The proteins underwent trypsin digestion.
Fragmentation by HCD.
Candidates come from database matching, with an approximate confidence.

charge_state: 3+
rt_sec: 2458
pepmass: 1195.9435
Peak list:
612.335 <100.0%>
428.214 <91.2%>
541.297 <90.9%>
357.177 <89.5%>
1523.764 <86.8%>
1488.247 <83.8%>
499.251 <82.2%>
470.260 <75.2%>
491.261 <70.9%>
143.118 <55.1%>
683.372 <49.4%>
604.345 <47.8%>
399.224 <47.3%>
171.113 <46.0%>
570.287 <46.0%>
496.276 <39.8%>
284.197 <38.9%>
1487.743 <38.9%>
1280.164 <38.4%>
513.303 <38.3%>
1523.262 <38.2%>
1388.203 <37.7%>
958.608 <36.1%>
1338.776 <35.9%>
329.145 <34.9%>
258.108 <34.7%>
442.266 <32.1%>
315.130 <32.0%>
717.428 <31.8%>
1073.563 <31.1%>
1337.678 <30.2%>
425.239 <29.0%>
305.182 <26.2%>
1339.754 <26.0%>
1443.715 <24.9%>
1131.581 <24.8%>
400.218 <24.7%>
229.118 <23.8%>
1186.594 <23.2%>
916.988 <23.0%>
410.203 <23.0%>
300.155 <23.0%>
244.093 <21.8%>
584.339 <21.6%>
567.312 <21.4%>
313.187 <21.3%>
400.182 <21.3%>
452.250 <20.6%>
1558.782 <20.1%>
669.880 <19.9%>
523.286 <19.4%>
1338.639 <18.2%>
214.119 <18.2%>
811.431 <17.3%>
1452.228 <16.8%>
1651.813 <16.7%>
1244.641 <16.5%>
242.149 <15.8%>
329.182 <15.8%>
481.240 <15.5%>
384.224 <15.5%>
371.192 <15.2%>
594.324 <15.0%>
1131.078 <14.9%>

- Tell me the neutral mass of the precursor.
  Neutral mass: 3584.809 Da; formula: (m/z − 1.00728) × 3.

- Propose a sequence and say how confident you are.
  GLIDAAAAQTDAVQDALEHLEDHQDKLLLWSAK (prob. 99%)

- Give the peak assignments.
  305.182 (y_3) | 491.261 (y_4) | 604.345 (y_5) | 717.428 (y_6) | 958.608 (y_8) | 669.880 (y_11^2) | 916.988 (y_15^2) | 1073.563 (y_18^2) | 1131.078 (y_19^2) | 1244.641 (y_21^2) | 1280.164 (y_22^2) | 1337.678 (y_23^2) | 1388.203 (y_24^2) | 1452.228 (y_25^2) | 1487.743 (y_26^2) | 1523.262 (y_27^2) | 1558.782 (y_28^2) | 1651.813 (y_30^2) | 171.113 (b_2) | 284.197 (b_3) | 399.224 (b_4) | 470.260 (b_5) | 541.297 (b_6) | 612.335 (b_7) | 683.372 (b_8) | 811.431 (b_9) | 1186.594 (y_20-NH3^2) | 1443.715 (y_25-NH3^2) | 452.250 (b_5-H2O) | 523.286 (b_6-H2O) | 594.324 (b_7-H2O) | 143.118 (a_2) | 442.266 (a_5) | 513.303 (a_6) | 584.339 (a_7) | 214.119 (AAA internal) | 229.118 (ID internal) | 244.093 (QD internal) | 258.108 (DAA internal) | 300.155 (IDA internal) | 315.130 (QDA internal) | 329.145 (DAAA internal) | 371.192 (IDAA internal) | 428.214 (QDAL internal) | 1131.581 (y_19^2 isotope) | 1488.247 (y_26^2 isotope) | 1523.764 (y_27^2 isotope)

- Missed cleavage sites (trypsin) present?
  Missed after K26; count 1.

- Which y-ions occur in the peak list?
  y3, y4, y5, y6, y8, y11, y15, y18, y19, y21, y22, y23, y24, y25, y26, y27, y28 and y30.